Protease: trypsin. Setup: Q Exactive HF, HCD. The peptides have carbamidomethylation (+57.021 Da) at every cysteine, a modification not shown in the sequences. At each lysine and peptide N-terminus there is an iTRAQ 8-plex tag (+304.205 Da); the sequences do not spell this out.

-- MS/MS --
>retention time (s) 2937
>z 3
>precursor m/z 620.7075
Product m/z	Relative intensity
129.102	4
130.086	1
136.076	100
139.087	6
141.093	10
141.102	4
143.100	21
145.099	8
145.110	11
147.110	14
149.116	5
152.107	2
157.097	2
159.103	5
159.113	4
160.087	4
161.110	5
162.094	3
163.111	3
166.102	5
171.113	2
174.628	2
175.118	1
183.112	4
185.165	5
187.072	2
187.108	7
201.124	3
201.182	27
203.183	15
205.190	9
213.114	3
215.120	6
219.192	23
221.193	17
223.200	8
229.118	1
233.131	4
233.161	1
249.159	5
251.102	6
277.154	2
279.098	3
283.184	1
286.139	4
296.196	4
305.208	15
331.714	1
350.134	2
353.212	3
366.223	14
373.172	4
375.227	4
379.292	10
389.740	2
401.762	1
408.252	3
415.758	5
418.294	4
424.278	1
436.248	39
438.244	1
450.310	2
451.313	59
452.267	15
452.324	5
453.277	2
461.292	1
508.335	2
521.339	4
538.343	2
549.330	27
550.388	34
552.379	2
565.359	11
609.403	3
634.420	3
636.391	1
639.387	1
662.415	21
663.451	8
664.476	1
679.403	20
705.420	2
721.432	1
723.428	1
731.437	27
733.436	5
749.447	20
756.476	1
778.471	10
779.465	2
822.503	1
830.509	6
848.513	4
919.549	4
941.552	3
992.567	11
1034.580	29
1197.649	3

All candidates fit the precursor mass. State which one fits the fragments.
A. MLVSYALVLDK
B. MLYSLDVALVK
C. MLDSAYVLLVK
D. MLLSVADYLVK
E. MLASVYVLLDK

Which one? D, MLLSVADYLVK. b and y ions with a match: 3 for A, 5 for B, 5 for C, 11 for D and 3 for E.

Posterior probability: 99%
Ions assigned:
ion	m/z
y1	451.313
y2	550.388
y5	941.552
b1	436.248
b2	549.330
b3	662.415
b4	749.447
b5	848.513
b6	919.549
b7	1034.580
b8	1197.649
b4-18	731.437
b5-18	830.509
a1	408.252
a2	521.339
a3	634.420
int SV-28	159.113
int VA	171.113
int SV	187.108
int YL-28	249.159
int YL	277.154
int VAD	286.139
int ADY	350.134
immonium Y	136.076
cleaved tag	305.208